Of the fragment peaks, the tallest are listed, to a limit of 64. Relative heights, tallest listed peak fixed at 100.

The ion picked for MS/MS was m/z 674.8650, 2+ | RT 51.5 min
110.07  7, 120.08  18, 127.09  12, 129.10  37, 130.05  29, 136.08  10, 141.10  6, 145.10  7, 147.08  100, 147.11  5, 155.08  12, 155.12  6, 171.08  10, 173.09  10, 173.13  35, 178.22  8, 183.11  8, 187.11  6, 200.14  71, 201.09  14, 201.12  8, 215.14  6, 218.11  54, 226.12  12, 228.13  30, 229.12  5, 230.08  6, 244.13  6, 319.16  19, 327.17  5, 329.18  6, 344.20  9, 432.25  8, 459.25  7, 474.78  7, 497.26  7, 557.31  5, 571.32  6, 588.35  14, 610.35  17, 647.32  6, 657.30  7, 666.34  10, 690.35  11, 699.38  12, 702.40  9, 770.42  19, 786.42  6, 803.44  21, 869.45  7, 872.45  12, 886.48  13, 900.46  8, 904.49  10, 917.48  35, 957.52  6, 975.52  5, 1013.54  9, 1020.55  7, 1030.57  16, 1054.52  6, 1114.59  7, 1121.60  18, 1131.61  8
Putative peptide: NITNKQAFITAQ
Estimated probability: 0.99
Elemental formula: C59H97N17O19 | Monoisotopic mass: 1347.7147 Da | Mass error: +0.6 ppm | Matched intensity: 60% | Cleavages seen: 9 of 11 | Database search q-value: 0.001 | Protein match: Carbamoyl-phosphate synthase [ammonia], mitochondrial (CPS1, P31327) | Organism: Homo sapiens | Neutral mass: 1347.715 Da | Order not shown by the fragments: N1-I2, N4-K5
Peaks accounted for:
- 147.08: y1
- 218.11: y2
- 319.16: y3
- 432.25: y4
- 1020.55: y9
- 1121.60: y10
- 228.13: b2
- 329.18: b3
- 571.32: b5
- 699.38: b6
- 770.42: b7
- 917.48: b8
- 459.25: b8^2
- 1030.57: b9
- 1131.61: b10
- 130.05: y1-NH3
- 201.09: y2-NH3
- 900.46: b8-NH3
- 1013.54: b9-NH3
- 1114.59: b10-NH3
- 557.31: b10-H2O^2
- 200.14: a2
- 145.10: int. TA-CO
- 155.08: int. TA-H2O
- 173.09: int. TA
- 215.14: int. IT
- 344.20: int. TNK
- 120.08: imm(F)

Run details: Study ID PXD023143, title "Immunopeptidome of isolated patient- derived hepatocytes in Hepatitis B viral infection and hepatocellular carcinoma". The sample was sourced from Homo sapiens. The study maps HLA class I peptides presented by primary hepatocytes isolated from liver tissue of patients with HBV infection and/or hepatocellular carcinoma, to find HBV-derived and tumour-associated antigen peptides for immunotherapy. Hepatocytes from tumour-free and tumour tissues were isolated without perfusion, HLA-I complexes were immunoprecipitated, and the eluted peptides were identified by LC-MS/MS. Conditions of this sample: extract: HLA-I bound peptides (immunoprecipitation). The analysis was done without digesting the sample with a protease. Instrument: Orbitrap Fusion Lumos; fragmentation: HCD.